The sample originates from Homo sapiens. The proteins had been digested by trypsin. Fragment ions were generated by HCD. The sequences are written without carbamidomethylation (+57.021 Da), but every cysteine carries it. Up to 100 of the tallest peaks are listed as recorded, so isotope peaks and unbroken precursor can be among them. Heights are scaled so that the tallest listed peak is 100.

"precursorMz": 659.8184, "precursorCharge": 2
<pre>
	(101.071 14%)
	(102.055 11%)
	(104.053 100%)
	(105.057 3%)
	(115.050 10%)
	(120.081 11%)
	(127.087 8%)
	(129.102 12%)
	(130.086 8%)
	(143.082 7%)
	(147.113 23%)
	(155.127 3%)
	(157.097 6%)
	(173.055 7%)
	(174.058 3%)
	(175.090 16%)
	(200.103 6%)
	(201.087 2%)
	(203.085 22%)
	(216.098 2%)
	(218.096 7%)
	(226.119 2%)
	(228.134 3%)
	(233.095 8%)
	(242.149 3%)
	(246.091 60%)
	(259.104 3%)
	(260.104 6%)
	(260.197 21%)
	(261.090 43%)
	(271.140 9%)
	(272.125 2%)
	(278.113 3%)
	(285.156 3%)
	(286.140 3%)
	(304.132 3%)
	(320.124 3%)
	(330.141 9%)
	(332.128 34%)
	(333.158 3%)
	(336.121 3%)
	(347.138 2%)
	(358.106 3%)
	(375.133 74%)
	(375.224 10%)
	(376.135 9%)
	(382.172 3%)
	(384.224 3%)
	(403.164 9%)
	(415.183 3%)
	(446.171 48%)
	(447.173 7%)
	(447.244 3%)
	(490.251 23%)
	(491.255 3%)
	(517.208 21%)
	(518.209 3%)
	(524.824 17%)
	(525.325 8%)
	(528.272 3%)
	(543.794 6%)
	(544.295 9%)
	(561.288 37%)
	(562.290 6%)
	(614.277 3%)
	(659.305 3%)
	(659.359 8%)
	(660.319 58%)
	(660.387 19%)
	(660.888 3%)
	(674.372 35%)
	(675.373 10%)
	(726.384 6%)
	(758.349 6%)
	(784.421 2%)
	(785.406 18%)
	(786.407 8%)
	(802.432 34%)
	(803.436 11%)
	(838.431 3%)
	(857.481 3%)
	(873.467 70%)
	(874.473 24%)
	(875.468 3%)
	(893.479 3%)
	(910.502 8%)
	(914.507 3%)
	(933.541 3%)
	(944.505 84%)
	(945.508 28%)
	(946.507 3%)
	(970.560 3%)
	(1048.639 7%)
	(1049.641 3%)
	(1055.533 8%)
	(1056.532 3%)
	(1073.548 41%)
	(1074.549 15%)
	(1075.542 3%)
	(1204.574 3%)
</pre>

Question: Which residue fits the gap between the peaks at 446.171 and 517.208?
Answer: They sit 71.037 apart, and that matches alanine (A) (residue mass 71.037).

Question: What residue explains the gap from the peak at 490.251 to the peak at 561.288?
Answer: Taking the difference yields 71.037, in agreement with alanine (A), residue mass 71.037.

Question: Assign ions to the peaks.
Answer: 101.071 (imm(Q)), 102.055 (imm(E)), 104.053 (imm(M)), 105.057 (imm(M) iso1), 115.050 (b1), 129.102 (y1-H2O), 130.086 (y1-NH3), 143.082 (internal AA), 147.113 (y1), 200.103 (internal AQ), 201.087 (internal EA), 218.096 (a2), 233.095 (internal ME-CO), 242.149 (internal QL), 246.091 (b2), 260.197 (y2), 261.090 (internal ME), 271.140 (internal AAQ), 272.125 (internal EAA), 332.128 (internal MEA), 347.138 (a3), 375.133 (b3), 375.224 (y3), 376.135 (b3 iso1), 384.224 (internal AAQL), 403.164 (internal MEAA), 415.183 (internal LADD), 446.171 (b4), 447.173 (b4 iso1), 490.251 (y4), 491.255 (y4 iso1), 517.208 (b5), 518.209 (b5 iso1), 528.272 (y10-H2O++), 561.288 (y5), 562.290 (y5 iso1), 674.372 (y6), 675.373 (y6 iso1), 758.349 (b7), 784.421 (y7-H2O), 785.406 (y7-NH3), 786.407 (y7-NH3 iso1), 802.432 (y7), 803.436 (y7 iso1), 873.467 (y8), 874.473 (y8 iso1), 944.505 (y9), 945.508 (y9 iso1), 946.507 (y9 iso2), 1055.533 (y10-H2O), 1056.532 (y10-H2O iso1), 1073.548 (y10), 1074.549 (y10 iso1)

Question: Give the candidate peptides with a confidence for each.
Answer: (+43.01)-AMEAAQLADDLK, probability 99%